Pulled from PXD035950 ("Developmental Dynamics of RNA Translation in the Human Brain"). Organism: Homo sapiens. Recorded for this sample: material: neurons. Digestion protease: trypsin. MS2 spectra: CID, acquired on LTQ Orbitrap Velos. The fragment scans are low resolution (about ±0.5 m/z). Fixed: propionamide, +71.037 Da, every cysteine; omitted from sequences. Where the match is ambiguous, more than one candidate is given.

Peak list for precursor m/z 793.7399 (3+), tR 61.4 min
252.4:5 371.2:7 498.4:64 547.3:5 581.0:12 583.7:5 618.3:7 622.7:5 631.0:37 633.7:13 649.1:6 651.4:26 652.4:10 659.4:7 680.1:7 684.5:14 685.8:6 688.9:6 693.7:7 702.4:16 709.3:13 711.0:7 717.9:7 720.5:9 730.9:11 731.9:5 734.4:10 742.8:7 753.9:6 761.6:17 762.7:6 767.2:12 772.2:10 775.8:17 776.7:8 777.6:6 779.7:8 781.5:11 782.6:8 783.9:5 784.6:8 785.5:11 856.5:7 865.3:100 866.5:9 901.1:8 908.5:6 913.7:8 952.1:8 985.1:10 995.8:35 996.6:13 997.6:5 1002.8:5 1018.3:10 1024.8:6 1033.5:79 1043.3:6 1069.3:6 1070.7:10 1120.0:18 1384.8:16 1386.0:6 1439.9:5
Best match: AATAPPAAPAGEGGPPAPPPNLTSNR
Assignment confidence: weak
Identified fragments: 865.3: y18 2+; 1033.5: y22 2+; 498.4: y9 2+; 631.0: y12 2+; 995.8: y9; 651.4: b8; 1384.8: b17; 996.6: y9 isotope; 772.2: y16-H2O 2+; 652.4: b8 isotope; 720.5: a9; 784.6: y7-NH3; 952.1: b22 2+; 659.4: y13 2+; 1386.0: b17 isotope; 1002.8: b23 2+